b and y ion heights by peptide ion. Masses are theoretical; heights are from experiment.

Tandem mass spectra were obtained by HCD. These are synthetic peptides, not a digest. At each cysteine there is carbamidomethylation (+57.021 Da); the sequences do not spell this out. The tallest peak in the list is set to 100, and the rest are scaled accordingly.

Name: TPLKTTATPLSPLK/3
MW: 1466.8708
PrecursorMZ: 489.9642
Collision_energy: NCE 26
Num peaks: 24
147.113 5 y1+
199.108 7 b2+
260.197 1 y2+
312.192 4 b3+
321.695 1 b6++
327.713 73 y6++
357.213 6 b7++
357.250 13 y3+
378.237 10 y7++
407.737 9 b8++
440.287 2 b4+
444.282 20 y4+
541.334 2 b5+
557.366 14 y5+
578.850 3 y11++
635.392 4 y12++
642.382 3 b6+
654.419 100 y6+
683.919 5 y13++
713.419 20 b7+
755.466 8 y7+
814.467 17 b8+
826.503 2 y8+
1028.599 2 y10+

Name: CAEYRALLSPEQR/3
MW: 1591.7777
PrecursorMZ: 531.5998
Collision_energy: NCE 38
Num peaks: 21
175.119 56 y1+
232.075 19 b2+
265.140 40 y4++
303.178 84 y2+
308.656 3 y5++
340.645 19 b5++
361.118 12 b3+
376.163 21 b6++
432.220 24 y3+
529.273 100 y4+
535.309 3 y9++
616.305 76 y5+
616.841 64 y10++
680.282 16 b5+
681.362 73 y11++
716.881 56 y12++
729.389 42 y6+
751.319 25 b6+
842.473 12 y7+
864.403 24 b7+
913.510 21 y8+

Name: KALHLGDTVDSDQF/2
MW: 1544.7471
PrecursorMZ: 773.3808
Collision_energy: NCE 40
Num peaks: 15
166.086 70 y1+
200.139 7 b2+
294.145 10 y2+
313.223 24 b3+
368.211 22 b7++
418.735 24 b8++
450.282 100 b4+
525.783 10 b10++
563.366 59 b5+
620.388 14 b6+
735.415 40 b7+
836.462 45 b8+
935.531 17 b9+
1050.558 22 b10+
1252.617 9 b12+

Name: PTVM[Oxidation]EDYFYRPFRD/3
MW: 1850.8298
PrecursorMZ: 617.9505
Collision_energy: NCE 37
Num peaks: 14
134.045 6 y1+
199.108 34 b2+
290.146 5 y2+
298.176 4 b3+
427.219 3 y6++
445.212 3 b4+
500.754 6 y7++
534.267 38 y4+
582.285 100 y8++
639.799 25 y9++
704.320 27 y10++
777.838 13 y11++
827.372 7 y12++
877.896 6 y13++

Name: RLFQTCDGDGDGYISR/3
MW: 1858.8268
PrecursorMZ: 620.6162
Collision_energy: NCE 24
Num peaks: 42
175.119 8 y1+
262.151 39 y2+
269.653 1 y4++
270.192 19 b2+
273.163 8 b4++
298.164 1 y5++
323.687 17 b5++
355.677 3 y6++
375.235 70 y3+
384.188 4 y7++
403.703 1 b6++
417.261 37 b3+
441.701 3 y8++
461.216 11 b7++
470.212 3 y9++
489.727 6 b8++
527.725 6 y10++
545.319 93 b4+
547.240 12 b9++
575.751 6 b10++
595.320 100 y5+
607.741 12 y11++
633.264 8 b11++
646.367 65 b5+
658.265 11 y12++
661.775 8 b12++
710.347 34 y6+
722.294 1 y13++
743.307 4 b13++
767.368 82 y7+
795.828 1 y14++
806.398 30 b6+
882.395 26 y8+
921.425 31 b7+
939.417 35 y9+
978.446 12 b8+
1054.444 37 y10+
1093.473 12 b9+
1150.495 3 b10+
1214.474 5 y11+
1315.522 3 y12+
1322.543 7 b12+

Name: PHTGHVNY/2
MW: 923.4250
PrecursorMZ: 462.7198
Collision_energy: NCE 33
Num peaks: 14
182.081 37 y1+
235.119 96 b2+
265.627 47 b5++
315.161 17 b6++
336.167 7 b3+
372.183 44 b7++
395.193 38 y3+
414.193 24 y7++
530.247 100 b5+
532.251 20 y4+
629.315 22 b6+
690.321 24 y6+
743.358 8 b7+
827.379 19 y7+

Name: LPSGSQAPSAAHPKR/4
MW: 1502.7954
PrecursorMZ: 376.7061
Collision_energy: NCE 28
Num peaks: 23
175.119 12 y1+
200.637 6 y3++
211.144 4 b2+
269.166 9 y4++
288.500 34 y8+++
298.176 2 b3+
303.214 2 y2+
304.685 5 y5++
340.204 13 y6++
355.198 5 b4+
383.720 45 y7++
400.267 41 y3+
432.246 100 y8++
442.230 12 b5+
467.764 9 y9++
537.326 18 y4+
570.288 29 b6+
608.363 12 y5+
641.325 3 b7+
647.337 1 y13++
679.400 15 y6+
766.432 25 y7+
863.485 3 y8+

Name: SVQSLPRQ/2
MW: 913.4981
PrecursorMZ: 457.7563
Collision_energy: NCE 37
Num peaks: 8
147.076 15 y1+
187.108 10 b2+
303.178 5 y2+
400.230 67 y3+
402.198 1 b4+
513.314 21 y4+
600.346 100 y5+
728.405 31 y6+

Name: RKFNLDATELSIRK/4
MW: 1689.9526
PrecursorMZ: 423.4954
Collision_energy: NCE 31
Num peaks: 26
147.113 27 y1+
252.169 13 y4++
285.203 3 b2+
303.214 7 y2+
308.711 12 y5++
330.203 3 b5++
373.232 3 y6++
387.716 20 b6++
416.298 19 y3+
423.235 35 b7++
423.756 57 y7++
425.895 2 b11+++
432.272 9 b3+
459.274 8 y8++
473.759 12 b8++
503.330 100 y4+
516.788 11 y9++
538.280 18 b9++
546.315 16 b4+
573.330 2 y10++
616.414 33 y5+
659.399 4 b5+
745.457 11 y6+
774.426 7 b6+
845.463 3 b7+
846.504 4 y7+